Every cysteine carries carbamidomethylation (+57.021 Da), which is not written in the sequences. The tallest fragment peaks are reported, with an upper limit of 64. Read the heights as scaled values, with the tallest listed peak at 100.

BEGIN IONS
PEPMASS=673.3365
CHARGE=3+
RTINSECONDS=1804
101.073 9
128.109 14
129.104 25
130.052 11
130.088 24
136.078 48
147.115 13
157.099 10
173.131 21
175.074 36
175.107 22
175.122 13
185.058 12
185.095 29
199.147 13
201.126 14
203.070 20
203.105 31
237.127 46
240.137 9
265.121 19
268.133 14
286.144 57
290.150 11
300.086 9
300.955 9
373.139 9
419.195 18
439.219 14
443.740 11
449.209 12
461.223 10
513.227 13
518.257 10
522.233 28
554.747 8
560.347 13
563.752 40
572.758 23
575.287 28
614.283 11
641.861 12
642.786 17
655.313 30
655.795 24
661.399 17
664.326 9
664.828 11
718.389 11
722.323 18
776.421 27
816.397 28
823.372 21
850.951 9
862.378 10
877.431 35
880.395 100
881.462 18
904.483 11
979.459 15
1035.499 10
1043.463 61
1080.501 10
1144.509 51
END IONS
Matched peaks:
147.115	y1+ +K
173.131	y3++ +VV
560.347	y6+ +GTG
661.399	y7+ +T
776.421	y8+ +D
904.483	y9+ +Q
850.951	y18++
203.070	b2+ +DS
1043.463	b11+
522.233	b11++
129.104	y1-H2O+
130.088	y1-NH3+
443.740	y9-H2O++
185.058	b2-H2O+
300.086	b3-H2O+
513.227	b11-H2O++
175.074	a2+
101.073	Imm-Q
Candidate: DSN[+0.9840]GTEKPVGGAQDTGTGVVK
Posterior probability: 90%
Modifications: deamidation on N3
Elemental formula: C82H136N24O35
Calculated monoisotopic mass: 2016.9600 Da
Precursor error: +13.7 ppm
Backbone bonds with an ion: 9 of 20
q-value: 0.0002
Order taken from the database: D1-S2, G4-G11, G16-G18

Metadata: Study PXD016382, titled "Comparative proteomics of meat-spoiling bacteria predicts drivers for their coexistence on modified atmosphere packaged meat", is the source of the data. Sample conditions: material: bacterial cells; medium: meat simulation medium; time: exponential growth phase. Proteolysis was carried out with trypsin. How were the spectra acquired? On Q Exactive HF-X, using HCD.